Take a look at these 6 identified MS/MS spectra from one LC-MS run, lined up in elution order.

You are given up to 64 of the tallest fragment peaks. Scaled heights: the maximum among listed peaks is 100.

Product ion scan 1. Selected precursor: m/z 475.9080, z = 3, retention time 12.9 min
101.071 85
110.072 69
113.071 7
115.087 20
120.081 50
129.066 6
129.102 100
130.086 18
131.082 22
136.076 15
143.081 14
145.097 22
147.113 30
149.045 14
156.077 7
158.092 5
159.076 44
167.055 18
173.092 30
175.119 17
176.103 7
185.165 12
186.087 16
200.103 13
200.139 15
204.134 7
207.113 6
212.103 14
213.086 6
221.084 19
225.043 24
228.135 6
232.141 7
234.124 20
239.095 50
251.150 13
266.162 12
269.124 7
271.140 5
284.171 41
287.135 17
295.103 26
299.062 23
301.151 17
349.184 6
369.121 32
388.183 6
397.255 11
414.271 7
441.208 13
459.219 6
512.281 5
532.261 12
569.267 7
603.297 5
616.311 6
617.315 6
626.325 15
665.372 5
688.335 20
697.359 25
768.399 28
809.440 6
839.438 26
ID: TGQTAQAAANDLHK
Estimated confidence: 0.99
Formula: C58H96N20O22
Error: +1.0 ppm
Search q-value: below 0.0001
Explained peaks:
  101.07 imm. Q
  110.07 imm. H
  129.10 y1-H2O
  130.09 y1-NH3
  131.08 a2
  147.11 y1
  159.08 b2
  266.16 y2-H2O
  269.12 b3-H2O
  271.14 int. AQA
  284.17 y2
  287.14 b3
  301.15 int. QTA
  349.18 y6²⁺
  388.18 b4
  397.26 y3
  441.21 b5-H2O
  459.22 b5
  512.28 y4
  569.27 b6-H2O
  626.33 y5
  697.36 y6
  768.40 y7
  839.44 y8

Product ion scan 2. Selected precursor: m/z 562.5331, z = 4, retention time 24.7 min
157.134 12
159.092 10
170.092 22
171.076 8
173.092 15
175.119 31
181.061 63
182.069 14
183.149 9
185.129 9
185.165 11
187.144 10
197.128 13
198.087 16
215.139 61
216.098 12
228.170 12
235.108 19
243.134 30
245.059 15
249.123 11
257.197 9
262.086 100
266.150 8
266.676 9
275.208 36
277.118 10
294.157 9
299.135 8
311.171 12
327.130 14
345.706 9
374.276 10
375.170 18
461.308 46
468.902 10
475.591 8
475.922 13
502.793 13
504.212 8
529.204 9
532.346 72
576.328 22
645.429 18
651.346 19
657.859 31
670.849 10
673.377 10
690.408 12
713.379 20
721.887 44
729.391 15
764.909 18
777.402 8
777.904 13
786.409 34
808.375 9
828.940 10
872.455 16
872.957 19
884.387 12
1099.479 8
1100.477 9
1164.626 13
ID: NM[Oxidation]IESGAAGVHFEDQLASVKK
Estimated confidence: 0.99
Formula: C96H155N27O33S
Error: +1.4 ppm
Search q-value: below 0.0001
Explained peaks:
  198.09 b2-CH4SO
  216.10 int. SGA
  245.06 b2-NH3
  257.20 y2-H2O
  262.09 b2
  266.68 y5²⁺
  275.21 y2
  294.16 int. GVH
  311.17 b3-CH4SO
  374.28 y3
  375.17 b3
  461.31 y4
  504.21 b4
  529.20 int. HFED
  532.35 y5
  645.43 y6
  651.35 y11²⁺
  729.39 y13²⁺
  764.91 y14²⁺
  828.94 y16²⁺
  872.46 y17²⁺
  872.96 y17²⁺ M+1
  1164.63 y10

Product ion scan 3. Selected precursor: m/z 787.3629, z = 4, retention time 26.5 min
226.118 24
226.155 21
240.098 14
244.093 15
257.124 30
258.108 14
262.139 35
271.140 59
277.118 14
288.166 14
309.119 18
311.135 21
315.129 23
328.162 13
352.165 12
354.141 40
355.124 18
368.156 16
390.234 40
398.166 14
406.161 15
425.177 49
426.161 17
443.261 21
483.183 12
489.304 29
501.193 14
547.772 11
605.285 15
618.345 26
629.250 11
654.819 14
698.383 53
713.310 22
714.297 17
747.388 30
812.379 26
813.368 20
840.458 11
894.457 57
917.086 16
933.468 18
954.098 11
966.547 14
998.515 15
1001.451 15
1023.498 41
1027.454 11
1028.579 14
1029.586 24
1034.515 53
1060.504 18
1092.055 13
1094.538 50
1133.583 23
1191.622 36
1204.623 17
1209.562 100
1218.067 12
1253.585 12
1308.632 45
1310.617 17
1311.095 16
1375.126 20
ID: AQAQGADAGEQPKQEDDVVDAEFEEVKDK
Estimated confidence: 0.99
Formula: C131H204N36O54
Error: -3.1 ppm
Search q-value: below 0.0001
Explained peaks:
  226.12 int. QP
  226.16 int. PK
  240.10 int. EQ-H2O
  244.09 int. GAD
  257.12 int. AQG
  258.11 int. EQ
  262.14 y2
  271.14 b3
  277.12 int. EF
  315.13 int. GEQ
  328.16 int. QAQ
  390.23 y3
  406.16 int. EFE
  489.30 y4
  547.77 y9²⁺
  605.29 y10²⁺
  618.35 y5
  654.82 y11²⁺
  713.31 int. PKQEDD
  747.39 y6
  894.46 y7
  1023.50 y8
  1060.50 y18²⁺
  1094.54 y9
  1209.56 y10
  1308.63 y11

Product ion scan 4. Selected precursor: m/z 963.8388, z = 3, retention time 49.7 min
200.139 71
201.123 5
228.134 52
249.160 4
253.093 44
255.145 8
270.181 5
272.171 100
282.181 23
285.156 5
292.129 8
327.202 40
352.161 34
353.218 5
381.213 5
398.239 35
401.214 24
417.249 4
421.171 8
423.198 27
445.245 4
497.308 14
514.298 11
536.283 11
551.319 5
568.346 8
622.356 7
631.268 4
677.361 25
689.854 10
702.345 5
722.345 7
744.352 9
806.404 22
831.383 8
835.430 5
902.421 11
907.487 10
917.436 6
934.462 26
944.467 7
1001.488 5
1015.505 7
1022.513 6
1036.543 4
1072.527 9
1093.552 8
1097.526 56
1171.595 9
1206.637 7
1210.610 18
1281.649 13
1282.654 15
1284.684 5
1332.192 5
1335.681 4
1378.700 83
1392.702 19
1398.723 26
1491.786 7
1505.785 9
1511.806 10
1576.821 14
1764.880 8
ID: NIVAVASLNDKGTDIPAIYQEYIEPR
Estimated confidence: 0.99
Formula: C129H205N33O42
Error: +0.9 ppm
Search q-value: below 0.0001
Explained peaks:
  200.14 a2
  201.12 int. SL
  228.13 b2
  255.15 y2-NH3
  270.18 int. VAV
  272.17 y2
  282.18 int. IPA
  292.13 int. YQ
  327.20 b3
  381.21 b4-NH3
  398.24 b4
  401.21 y3
  421.17 int. YQE
  445.25 int. PAIY
  497.31 b5
  514.30 y4
  551.32 b6-NH3
  568.35 b6
  677.36 y5
  689.85 y11²⁺
  702.35 int. PAIYQE
  806.40 y6
  917.44 y7-NH3
  934.46 y7
  1097.53 y8
  1210.61 y9
  1281.65 y10
  1282.65 y10 M+1
  1378.70 y11
  1398.72 b14
  1491.79 y12
  1511.81 b15
  1764.88 y15
Likely also present: DHVALGELADGLDFASAVK (2+, m/z 964.49): b2 253.09, b3 352.16, b4 423.20, b5 536.28, y6 622.36, b7 722.35, b8 835.43, y9 907.49, y10 1022.51, y11 1093.55, y12 1206.64, y13 1335.68, y14 1392.70, y15 1505.79, y16 1576.82

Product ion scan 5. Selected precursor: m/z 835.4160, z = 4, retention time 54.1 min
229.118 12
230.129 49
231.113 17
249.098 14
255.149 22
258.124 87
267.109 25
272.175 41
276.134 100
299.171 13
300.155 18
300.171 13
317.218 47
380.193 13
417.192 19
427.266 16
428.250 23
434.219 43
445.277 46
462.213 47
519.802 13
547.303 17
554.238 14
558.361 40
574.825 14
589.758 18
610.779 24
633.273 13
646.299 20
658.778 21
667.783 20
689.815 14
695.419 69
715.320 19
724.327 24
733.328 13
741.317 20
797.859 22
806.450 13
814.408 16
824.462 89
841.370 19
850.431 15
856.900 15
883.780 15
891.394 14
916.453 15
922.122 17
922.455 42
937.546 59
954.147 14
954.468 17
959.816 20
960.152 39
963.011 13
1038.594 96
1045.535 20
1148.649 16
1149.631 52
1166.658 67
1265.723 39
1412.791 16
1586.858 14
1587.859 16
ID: GFAWLDTGTHESLHEASSFVQTIEHIQGLK
Estimated confidence: 0.99
Formula: C150H224N40O47
Error: -0.6 ppm
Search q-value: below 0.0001
Explained peaks:
  229.12 int. LD
  249.10 int. HE-H2O
  258.12 b3-H2O
  267.11 int. HE
  272.18 int. WL-CO
  276.13 b3
  299.17 int. IQG
  300.17 int. WL
  317.22 y3
  380.19 int. LHE
  427.27 y4-H2O
  428.25 y4-NH3
  434.22 a4
  445.28 y4
  462.21 b4
  519.80 y9²⁺
  558.36 y5
  574.83 y10-H2O²⁺
  695.42 y6
  806.45 y7-H2O
  824.46 y7
  883.78 y24³⁺
  922.12 y25³⁺
  922.46 y25³⁺ M+1
  937.55 y8
  959.82 y26³⁺
  960.15 y26³⁺ M+1
  1038.59 y9
  1148.65 y10-H2O
  1149.63 y10-NH3
  1166.66 y10
  1265.72 y11
  1412.79 y12
  1586.86 y14
  1587.86 y14 M+1

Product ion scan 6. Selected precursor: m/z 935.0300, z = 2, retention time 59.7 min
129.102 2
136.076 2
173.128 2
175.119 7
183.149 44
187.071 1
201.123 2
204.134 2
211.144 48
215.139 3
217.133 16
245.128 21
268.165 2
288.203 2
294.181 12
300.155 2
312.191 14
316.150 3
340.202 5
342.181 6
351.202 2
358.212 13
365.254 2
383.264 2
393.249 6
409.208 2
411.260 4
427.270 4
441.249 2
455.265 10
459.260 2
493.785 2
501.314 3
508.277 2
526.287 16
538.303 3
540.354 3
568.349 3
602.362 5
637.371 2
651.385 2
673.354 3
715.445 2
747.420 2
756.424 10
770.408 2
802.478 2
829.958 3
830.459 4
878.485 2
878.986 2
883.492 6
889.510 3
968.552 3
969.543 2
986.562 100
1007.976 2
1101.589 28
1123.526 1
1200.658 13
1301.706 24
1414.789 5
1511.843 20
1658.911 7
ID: IPFPITVDPSSITGGVIR
Estimated confidence: 0.99
Formula: C86H141N21O25
Error: +2.5 ppm
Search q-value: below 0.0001
Explained peaks:
  173.13 int. TV-CO
  175.12 y1
  183.15 a2
  201.12 int. TV
  211.14 b2
  215.14 int. IT
  217.13 int. PF-CO
  245.13 int. PF
  288.20 y2
  294.18 int. PIT-H2O
  312.19 int. PIT
  316.15 int. TVD
  340.20 b3-H2O
  342.18 int. PFP
  358.21 b3
  411.26 int. PITV
  427.27 y4-NH3
  455.27 b4
  459.26 int. FPIT
  493.79 y10²⁺
  501.31 y5
  526.29 int. PITVD
  540.35 a5
  568.35 b5
  602.36 y6
  651.39 b6-H2O
  715.45 y7
  747.42 y15-H2O²⁺
  756.42 y15²⁺
  802.48 y8
  829.96 y16²⁺
  830.46 y16²⁺ M+1
  878.49 y17²⁺
  878.99 y17²⁺ M+1
  883.49 b8
  889.51 y9
  968.55 y10-H2O
  969.54 y10-NH3
  986.56 y10
  1101.59 y11
  1200.66 y12
  1301.71 y13
  1414.79 y14
  1511.84 y15
  1658.91 y16

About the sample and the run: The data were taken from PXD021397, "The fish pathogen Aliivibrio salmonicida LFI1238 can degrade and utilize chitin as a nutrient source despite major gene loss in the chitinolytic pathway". The sample was prepared from Aliivibrio salmonicida LFI1238. Sample details: strain: LFI1238; medium: minimal medium with 1% beta-chitin as sole carbon source; time: mid-exponential phase. Proteins were proteolysed with trypsin. MS/MS on Q Exactive, fragmentation by HCD.